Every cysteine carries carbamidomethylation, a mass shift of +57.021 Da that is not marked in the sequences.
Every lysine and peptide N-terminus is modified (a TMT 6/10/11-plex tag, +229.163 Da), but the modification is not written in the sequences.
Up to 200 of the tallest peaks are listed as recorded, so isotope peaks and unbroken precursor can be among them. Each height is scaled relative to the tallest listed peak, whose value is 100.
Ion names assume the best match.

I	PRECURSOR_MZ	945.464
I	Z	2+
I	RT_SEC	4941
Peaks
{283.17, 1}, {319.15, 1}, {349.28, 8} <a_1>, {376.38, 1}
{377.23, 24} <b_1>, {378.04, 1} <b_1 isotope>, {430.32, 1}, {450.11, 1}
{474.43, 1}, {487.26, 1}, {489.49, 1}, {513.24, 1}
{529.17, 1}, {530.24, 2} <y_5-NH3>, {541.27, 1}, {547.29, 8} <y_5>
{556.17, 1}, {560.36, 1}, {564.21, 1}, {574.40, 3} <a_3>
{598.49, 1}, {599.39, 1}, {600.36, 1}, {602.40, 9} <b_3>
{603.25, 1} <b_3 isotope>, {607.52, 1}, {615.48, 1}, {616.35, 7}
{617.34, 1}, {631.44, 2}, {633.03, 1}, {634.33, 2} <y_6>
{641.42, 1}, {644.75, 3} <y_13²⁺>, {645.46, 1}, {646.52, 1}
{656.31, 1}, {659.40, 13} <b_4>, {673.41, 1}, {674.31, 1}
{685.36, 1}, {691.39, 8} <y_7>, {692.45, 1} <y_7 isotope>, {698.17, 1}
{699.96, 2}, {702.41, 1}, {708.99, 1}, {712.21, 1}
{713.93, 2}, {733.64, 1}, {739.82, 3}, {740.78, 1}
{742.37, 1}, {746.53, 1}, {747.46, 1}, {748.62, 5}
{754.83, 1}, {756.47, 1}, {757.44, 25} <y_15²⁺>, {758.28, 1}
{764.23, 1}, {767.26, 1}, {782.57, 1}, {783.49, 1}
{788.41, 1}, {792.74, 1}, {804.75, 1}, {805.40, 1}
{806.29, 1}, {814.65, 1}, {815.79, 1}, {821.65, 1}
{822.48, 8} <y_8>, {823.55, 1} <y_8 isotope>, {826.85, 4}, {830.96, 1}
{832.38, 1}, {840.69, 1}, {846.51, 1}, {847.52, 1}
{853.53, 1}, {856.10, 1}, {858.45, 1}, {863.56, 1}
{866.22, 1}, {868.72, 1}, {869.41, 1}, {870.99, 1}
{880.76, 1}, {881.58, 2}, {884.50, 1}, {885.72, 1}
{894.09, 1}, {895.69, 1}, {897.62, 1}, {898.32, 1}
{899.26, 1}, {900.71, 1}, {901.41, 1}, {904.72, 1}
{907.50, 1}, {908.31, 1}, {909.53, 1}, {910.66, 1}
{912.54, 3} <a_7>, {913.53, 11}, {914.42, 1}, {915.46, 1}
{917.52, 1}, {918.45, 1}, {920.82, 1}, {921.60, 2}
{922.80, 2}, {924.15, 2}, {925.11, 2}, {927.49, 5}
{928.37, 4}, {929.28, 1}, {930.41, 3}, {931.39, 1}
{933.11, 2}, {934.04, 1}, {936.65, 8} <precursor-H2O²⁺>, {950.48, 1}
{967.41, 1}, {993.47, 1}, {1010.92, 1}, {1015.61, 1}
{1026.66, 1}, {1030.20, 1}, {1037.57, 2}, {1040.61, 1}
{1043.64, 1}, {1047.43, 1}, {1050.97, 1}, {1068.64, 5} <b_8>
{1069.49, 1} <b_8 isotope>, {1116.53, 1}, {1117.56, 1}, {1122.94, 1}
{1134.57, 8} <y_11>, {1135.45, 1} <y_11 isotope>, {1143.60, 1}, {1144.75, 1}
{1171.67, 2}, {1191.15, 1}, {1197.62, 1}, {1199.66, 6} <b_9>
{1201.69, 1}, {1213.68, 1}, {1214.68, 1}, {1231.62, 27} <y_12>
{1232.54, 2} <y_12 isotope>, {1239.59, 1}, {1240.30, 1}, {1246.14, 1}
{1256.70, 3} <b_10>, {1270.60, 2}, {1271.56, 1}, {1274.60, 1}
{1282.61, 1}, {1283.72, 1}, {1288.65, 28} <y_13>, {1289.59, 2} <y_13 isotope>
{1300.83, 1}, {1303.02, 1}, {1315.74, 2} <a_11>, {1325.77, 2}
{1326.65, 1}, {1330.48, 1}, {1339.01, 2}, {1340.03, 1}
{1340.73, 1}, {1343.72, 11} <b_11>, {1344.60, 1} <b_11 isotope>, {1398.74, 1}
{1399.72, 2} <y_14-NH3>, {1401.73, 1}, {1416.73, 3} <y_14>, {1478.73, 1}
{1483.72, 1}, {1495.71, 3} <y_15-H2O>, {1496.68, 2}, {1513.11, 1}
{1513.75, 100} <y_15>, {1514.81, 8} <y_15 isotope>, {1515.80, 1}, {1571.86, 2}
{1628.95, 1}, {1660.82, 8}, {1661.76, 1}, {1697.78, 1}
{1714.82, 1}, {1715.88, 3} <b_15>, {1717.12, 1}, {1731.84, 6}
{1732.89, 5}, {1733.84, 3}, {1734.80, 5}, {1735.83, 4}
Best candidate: FPQGPPSQMGSPMGSR 99%
Formula: C78[13C]4H129N22[15N]O24S2; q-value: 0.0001; Protein match: Paraspeckle component 1 (PSPC1, Q8WXF1); Protein's organism: Homo sapiens; Measured neutral mass: 1888.913 Da; Residues the ladder does not order: P6-Q8, P12-S15

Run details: In terms of species, the sample is from Homo sapiens. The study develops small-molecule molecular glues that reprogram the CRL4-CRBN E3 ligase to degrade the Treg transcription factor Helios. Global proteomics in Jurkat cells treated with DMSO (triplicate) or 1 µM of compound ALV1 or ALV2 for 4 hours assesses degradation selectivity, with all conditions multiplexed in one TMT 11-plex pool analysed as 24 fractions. The sample: run type: fraction series; strain: Jurkat; material: cells; health: T-cell acute lymphoblastic leukemia cell line; time: 4 hours; tmt channels: vehicle (DMSO) x3, ALV1 1 µM, ALV2 1 µM; fraction: 10. enzyme=trypsin. These are CID spectra acquired on Orbitrap Fusion Lumos. Fragment m/z values are accurate only to about 0.5.